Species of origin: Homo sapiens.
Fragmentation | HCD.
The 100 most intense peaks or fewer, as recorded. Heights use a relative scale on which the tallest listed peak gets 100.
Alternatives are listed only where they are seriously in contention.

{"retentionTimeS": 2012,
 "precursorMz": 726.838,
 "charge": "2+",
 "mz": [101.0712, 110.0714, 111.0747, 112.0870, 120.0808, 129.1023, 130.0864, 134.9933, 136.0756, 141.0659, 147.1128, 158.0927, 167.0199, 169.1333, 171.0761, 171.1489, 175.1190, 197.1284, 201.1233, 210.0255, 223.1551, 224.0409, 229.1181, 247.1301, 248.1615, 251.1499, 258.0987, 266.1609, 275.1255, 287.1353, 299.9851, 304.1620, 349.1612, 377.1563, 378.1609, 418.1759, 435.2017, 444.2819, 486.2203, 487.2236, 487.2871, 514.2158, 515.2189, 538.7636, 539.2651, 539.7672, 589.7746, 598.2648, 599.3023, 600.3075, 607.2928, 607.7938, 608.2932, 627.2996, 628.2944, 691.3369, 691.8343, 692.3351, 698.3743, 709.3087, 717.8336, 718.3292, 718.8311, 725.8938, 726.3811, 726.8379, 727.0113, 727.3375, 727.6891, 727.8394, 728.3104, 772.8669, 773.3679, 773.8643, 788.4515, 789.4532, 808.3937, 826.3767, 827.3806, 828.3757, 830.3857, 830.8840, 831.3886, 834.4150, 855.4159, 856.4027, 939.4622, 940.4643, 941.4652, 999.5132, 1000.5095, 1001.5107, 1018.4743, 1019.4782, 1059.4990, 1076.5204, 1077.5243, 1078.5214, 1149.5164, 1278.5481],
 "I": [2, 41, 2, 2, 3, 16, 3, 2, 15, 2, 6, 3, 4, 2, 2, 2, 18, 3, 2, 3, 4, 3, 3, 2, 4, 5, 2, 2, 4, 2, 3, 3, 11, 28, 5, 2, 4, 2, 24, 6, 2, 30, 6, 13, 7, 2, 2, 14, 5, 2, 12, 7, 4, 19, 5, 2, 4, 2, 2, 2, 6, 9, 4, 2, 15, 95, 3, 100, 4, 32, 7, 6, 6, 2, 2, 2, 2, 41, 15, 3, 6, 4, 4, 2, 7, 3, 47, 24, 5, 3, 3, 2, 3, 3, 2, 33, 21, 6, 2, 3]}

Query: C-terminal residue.
Residue: arginine (R).

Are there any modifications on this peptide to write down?
Yes. Modification(s): cyclisation to pyroglutamate on the N-terminus.

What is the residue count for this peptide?
11 amino acid residues.

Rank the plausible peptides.
(pyro)-QQHHLVEYMER (prob. 0.99)

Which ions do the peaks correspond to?
* 175.1190 = y(1)
* 304.1620 = y(2)
* 435.2017 = y(3)
* 598.2648 = y(4)
* 826.3767 = y(6)
* 939.4622 = y(7)
* 1076.5204 = y(8)
* 538.7636 = y(8) 2+
* 607.2928 = y(9) 2+
* 377.1563 = b(3)
* 514.2158 = b(4)
* 627.2996 = b(5)
* 855.4159 = b(7)
* 1018.4743 = b(8)
* 1149.5164 = b(9)
* 1278.5481 = b(10)
* 158.0927 = y(1)-NH3
* 287.1353 = y(2)-NH3
* 418.1759 = y(3)-NH3
* 1059.4990 = y(8)-NH3
* 349.1612 = a(3)
* 486.2203 = a(4)
* 599.3023 = a(5)
* 717.8336 = precursor-H2O 2+
* 718.3292 = precursor-NH3 2+
* 726.8379 = precursor 2+
* 201.1233 = internal VE-CO
* 223.1551 = internal HL-CO
* 229.1181 = internal VE
* 247.1301 = internal HH-CO
* 251.1499 = internal HL
* 275.1255 = internal HH
* 101.0712 = Imm-Q
* 110.0714 = Imm-H
* 112.0870 = Imm-R-NH3
* 136.0756 = Imm-Y
* 111.0747 = Imm-H iso1
* 378.1609 = b(3) iso1
* 487.2236 = a(4) iso1
* 515.2189 = b(4) iso1
* 539.2651 = y(8) 2+ iso1
* 539.7672 = y(8) 2+ iso2
* 600.3075 = a(5) iso1
* 607.7938 = y(9) 2+ iso1
* 608.2932 = y(9) 2+ iso2
* 718.8311 = precursor-NH3 2+ iso1
* 727.3375 = precursor 2+ iso1
* 727.8394 = precursor 2+ iso2
* 827.3806 = y(6) iso1
* 940.4643 = y(7) iso1
* 941.4652 = y(7) iso2
* 1019.4782 = b(8) iso1
* 1077.5243 = y(8) iso1
* 1078.5214 = y(8) iso2